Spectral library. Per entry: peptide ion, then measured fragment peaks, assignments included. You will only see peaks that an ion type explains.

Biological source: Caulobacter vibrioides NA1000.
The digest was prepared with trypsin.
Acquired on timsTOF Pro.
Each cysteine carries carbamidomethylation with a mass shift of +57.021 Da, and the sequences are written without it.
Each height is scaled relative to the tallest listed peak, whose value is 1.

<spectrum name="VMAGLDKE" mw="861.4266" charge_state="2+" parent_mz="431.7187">
<mz>242.148 244.128 276.153 357.174 359.173 391.182 504.263 543.277 561.284 614.311 632.321</mz>
<intensity>0.05 0.04 0.38 0.05 0.05 0.12 0.10 0.04 0.46 0.12 1.00</intensity>
<ion>"int. AGL" "int. DK" "y2" "int. AGLD" "b4" "y3" "y4" "y5-H2O" "y5" "y6-H2O" "y6"</ion>
</spectrum>
Probability correct: 99%

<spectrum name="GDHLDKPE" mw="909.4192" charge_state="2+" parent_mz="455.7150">
<mz>245.108 292.104 310.113 470.224 494.276 538.232 601.320 738.378</mz>
<intensity>0.50 0.49 0.67 0.37 0.27 0.27 0.62 1.00</intensity>
<ion>"y2" "b3-H2O" "b3" "y4-H2O" "int. HLDK" "b5" "y5" "y6"</ion>
</spectrum>
Probability correct: 95%

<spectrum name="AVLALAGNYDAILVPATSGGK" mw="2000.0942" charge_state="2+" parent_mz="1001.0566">
<mz>284.193 369.251 449.232 468.318 520.277 539.351 596.382 617.324 710.416 716.392 767.394 829.492 873.482 1059.541 1384.786</mz>
<intensity>0.07 0.02 0.03 0.18 0.03 0.19 0.04 1.00 0.05 0.17 0.03 0.02 0.02 0.04 0.05</intensity>
<ion>"b3" "int. LALA" "y5" "b5" "y6" "b6" "b7" "y7" "b8" "y8" "y16²⁺" "y9" "b9" "b11" "b14"</ion>
</spectrum>
Probability correct: 99%

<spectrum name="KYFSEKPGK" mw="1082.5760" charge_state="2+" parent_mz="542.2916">
<mz>292.163 301.184 478.251 627.341 637.302 645.356 765.377 783.397 792.424 937.472 955.484</mz>
<intensity>0.34 0.19 0.23 0.16 0.16 0.57 0.16 0.18 1.00 0.16 0.63</intensity>
<ion>"b2" "y3" "y8²⁺" "y6-H2O" "b5-H2O" "y6" "b6-H2O" "b6" "y7" "b8" "y8"</ion>
</spectrum>
Probability correct: 99%

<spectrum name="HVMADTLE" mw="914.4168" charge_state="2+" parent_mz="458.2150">
<mz>237.132 439.207 554.236 637.273 655.283 768.366</mz>
<intensity>0.13 0.14 1.00 0.91 0.87 0.27</intensity>
<ion>"b2" "b4" "b5" "b6-H2O" "b6" "b7"</ion>
</spectrum>
Probability correct: 95%

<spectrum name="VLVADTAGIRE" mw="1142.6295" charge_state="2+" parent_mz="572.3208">
<mz>213.156 242.148 381.186 457.235 513.778 545.302 646.344 761.379 832.415 931.487</mz>
<intensity>0.07 0.06 0.05 0.13 0.06 0.17 0.14 0.70 1.00 0.95</intensity>
<ion>"b2" "int. AGI" "y7²⁺" "y4-NH3" "y10-H2O²⁺" "y5" "y6" "y7" "y8" "y9"</ion>
</spectrum>
Probability correct: 99%